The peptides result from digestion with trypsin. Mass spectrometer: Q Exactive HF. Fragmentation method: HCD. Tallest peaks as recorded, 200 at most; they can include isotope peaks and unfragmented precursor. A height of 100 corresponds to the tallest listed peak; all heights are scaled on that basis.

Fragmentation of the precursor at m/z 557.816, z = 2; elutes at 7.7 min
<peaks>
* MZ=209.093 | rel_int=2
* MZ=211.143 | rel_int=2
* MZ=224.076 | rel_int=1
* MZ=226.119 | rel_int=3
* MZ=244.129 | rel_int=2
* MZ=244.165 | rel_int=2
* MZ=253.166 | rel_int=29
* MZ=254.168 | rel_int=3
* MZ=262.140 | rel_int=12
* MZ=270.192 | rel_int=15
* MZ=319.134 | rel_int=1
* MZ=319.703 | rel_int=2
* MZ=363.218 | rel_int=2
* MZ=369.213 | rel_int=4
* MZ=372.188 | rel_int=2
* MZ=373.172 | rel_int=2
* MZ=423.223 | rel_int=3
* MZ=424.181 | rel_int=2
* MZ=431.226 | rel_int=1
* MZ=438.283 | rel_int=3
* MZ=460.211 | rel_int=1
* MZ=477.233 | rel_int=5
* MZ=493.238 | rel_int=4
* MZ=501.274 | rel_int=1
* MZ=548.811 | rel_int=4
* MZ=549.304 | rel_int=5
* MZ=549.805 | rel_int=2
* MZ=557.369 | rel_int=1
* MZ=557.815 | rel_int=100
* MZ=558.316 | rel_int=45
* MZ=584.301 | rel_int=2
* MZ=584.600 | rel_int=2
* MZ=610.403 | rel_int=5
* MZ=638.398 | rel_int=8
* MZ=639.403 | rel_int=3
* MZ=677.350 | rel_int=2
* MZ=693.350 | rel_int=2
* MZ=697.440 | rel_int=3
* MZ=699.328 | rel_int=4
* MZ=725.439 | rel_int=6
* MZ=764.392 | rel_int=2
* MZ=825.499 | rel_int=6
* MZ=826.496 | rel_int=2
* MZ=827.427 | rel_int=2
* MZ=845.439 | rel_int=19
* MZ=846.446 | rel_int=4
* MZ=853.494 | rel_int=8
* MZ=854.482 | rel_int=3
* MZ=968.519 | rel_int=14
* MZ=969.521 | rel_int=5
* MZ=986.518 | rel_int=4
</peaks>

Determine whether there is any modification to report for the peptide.
Yes, namely lactylation on K5.

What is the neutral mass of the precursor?
M = (m/z − 1.00728) × 2 = 1113.617 Da.

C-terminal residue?
Lysine, K.

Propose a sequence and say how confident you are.
LRPAK[Lactyl]SQDK
Estimated probability: 90%

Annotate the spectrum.
262.140 -> y2, 477.233 -> y4, 677.350 -> y5, 845.439 -> y7, 423.223 -> y7(2+), 501.274 -> y8(2+), 270.192 -> b2, 438.283 -> b4, 638.398 -> b5, 319.703 -> b5(2+), 725.439 -> b6, 363.218 -> b6(2+), 853.494 -> b7, 968.519 -> b8, 244.129 -> y2-18, 372.188 -> y3-18, 373.172 -> y3-17, 460.211 -> y4-17, 827.427 -> y7-18, 253.166 -> b2-17, 610.403 -> a5, 697.440 -> a6, 825.499 -> a7, 548.811 -> precursor-18(2+), 549.304 -> precursor-17(2+), 557.815 -> precursor(2+), 369.213 -> int(PAK[Lactyl]), 584.301 -> int(PAK[Lactyl]SQ), 699.328 -> int(PAK[Lactyl]SQD), 254.168 -> b2-17 M+1, 549.805 -> precursor-17(2+) M+1, 558.316 -> precursor(2+) M+1, 639.403 -> b5 M+1, 826.496 -> a7 M+1, 846.446 -> y7 M+1, 969.521 -> b8 M+1